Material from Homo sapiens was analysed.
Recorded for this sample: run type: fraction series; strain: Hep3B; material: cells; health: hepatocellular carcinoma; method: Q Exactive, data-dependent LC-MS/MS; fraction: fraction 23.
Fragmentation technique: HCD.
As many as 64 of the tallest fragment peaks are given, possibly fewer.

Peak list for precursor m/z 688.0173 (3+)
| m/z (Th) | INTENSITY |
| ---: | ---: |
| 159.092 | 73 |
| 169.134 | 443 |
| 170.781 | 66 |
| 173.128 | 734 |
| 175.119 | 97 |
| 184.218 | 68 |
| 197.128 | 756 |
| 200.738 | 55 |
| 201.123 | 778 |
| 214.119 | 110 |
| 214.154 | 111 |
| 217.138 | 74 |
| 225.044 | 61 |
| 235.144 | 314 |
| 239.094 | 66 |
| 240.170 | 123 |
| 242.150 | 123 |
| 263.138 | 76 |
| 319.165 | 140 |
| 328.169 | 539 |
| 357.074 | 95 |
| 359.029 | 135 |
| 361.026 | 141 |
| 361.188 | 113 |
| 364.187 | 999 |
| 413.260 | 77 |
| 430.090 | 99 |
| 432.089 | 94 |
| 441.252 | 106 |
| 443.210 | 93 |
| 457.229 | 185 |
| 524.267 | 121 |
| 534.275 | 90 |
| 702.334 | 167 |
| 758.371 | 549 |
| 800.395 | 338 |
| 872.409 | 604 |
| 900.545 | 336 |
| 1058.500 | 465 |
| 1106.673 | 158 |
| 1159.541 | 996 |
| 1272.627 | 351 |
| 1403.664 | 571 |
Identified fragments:
175.119 y1+
758.371 y5+
872.409 y6+
1058.500 y7+
1159.541 y8+
1272.627 y9+
1403.664 y10+
702.334 y10++
800.395 y12++
201.123 b2+
364.187 b3+
173.128 a2+
169.134 internal VP-CO
197.128 internal VP
235.144 internal YV-CO
263.138 internal YV
328.169 internal PVM
441.252 internal PVMI
159.092 Imm-W
Call: SLYVPVMITWNPHWYR
Estimated confidence: 99%
Calculated mass: 2061.0295 Da
Precursor error: +0.3 ppm
Intensity explained: 77%
Species: Homo sapiens
Precursor neutral mass: 2061.030 Da
Residues whose order the peaks leave open: S1-L2, P5-V6, P12-Y15